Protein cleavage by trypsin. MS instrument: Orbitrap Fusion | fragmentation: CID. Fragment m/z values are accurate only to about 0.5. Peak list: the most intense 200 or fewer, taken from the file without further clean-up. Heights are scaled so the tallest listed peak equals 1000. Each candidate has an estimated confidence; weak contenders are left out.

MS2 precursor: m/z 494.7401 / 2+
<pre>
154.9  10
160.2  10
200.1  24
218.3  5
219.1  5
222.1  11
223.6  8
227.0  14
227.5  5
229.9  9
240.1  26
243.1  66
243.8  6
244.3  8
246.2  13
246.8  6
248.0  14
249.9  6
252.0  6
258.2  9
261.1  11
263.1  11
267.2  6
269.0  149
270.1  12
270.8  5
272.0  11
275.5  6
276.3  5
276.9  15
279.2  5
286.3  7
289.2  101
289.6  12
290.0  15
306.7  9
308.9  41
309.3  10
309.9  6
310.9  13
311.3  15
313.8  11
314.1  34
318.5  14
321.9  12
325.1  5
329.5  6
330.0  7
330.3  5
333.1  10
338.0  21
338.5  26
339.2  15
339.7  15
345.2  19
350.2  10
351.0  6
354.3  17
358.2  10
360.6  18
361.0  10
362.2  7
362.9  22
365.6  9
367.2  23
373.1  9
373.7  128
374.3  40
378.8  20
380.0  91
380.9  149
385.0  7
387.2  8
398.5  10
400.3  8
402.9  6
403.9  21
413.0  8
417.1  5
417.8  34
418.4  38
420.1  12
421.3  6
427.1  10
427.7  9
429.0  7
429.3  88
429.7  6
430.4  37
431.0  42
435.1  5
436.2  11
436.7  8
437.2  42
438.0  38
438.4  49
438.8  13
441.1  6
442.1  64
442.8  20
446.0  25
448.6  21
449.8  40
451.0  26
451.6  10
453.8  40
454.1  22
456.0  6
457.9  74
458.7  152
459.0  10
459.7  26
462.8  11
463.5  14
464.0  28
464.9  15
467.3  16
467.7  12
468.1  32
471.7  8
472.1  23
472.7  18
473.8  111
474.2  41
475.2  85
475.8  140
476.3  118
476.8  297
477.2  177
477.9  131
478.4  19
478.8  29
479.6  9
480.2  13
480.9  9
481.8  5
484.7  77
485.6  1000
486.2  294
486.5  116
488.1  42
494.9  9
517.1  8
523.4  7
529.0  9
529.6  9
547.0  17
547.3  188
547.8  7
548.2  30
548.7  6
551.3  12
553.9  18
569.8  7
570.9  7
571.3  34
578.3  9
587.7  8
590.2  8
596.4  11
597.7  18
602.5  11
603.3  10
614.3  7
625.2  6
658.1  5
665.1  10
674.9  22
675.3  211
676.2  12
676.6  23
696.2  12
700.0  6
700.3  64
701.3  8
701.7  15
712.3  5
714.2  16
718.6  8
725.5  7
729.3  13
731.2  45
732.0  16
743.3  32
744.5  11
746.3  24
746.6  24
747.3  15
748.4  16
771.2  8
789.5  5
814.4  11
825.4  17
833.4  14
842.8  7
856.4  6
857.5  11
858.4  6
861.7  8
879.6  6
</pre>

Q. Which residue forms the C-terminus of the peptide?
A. R, that is, arginine.

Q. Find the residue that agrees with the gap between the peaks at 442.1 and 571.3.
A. Here the gap is 129.2, a match for glutamate (E) with its residue mass of 129.0.

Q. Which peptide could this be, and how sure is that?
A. (+42.01)-AEAKEENR, 98%

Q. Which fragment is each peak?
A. 289.2 (y2 +NR) | 547.3 (y4 +EE) | 675.3 (y5 +K) | 746.3 (y6 +A) | 373.7 (y6++) | 243.1 (b2 +(+42.01)-AE) | 314.1 (b3 +A) | 442.1 (b4 +K) | 571.3 (b5 +E) | 700.3 (b6 +E) | 429.3 (y7-H2O++) | 485.6 (prec-H2O++) | 676.2 (y5 isotope) | 701.3 (b6 isotope)

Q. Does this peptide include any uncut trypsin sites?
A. Yes, 1: after K4.

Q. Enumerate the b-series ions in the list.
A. b2, b3, b4, b5 and b6.

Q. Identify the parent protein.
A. RNA-binding protein BRN1 (BRN1, Q8LFS6), residues 2 to 9 (shared; other genes: 2).

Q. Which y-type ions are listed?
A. y2, y4, y5 and y6.